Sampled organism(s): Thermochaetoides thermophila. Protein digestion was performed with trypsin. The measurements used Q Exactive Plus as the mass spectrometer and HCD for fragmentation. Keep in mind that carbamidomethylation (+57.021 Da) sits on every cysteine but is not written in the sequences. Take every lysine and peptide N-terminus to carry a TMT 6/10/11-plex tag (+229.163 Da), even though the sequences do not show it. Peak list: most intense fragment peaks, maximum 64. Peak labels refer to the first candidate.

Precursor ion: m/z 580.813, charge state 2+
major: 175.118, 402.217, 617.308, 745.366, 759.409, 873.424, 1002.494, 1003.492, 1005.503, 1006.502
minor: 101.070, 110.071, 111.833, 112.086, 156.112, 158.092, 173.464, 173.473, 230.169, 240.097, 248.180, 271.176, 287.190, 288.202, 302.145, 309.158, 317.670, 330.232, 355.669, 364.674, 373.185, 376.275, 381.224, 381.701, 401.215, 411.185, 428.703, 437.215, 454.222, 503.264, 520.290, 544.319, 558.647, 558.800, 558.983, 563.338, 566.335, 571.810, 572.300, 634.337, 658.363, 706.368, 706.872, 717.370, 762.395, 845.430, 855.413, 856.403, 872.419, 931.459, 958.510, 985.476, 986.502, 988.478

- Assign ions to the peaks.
  175.118: y1+ +R
288.202: y2+ +I
544.319: y4+ +QQ
658.363: y5+ +N
759.409: y6+ +T
287.190: b1+ +G
402.217: b2+ +D
503.264: b3+ +T
617.308: b4+ +N
745.366: b5+ +Q
873.424: b6+ +Q
986.502: b7+ +I
158.092: y1-NH3+
271.176: y2-NH3+
855.413: b6-H2O+
856.403: b6-NH3+
717.370: a5+
845.430: a6+
958.510: a7+
571.810: prec-H2O++
572.300: prec-NH3++
101.070: imm. Q
112.086: imm. R-NH3
230.169: whole tag

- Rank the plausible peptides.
  1) GDTNQQIR - secure

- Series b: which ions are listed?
  b1, b2, b3, b4, b5, b6 and b7.

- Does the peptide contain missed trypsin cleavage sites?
  None were missed.

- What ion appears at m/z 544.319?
  m/z 544.319 is due to y4+, that is, the last 4 residues (QQIR), charge 1+.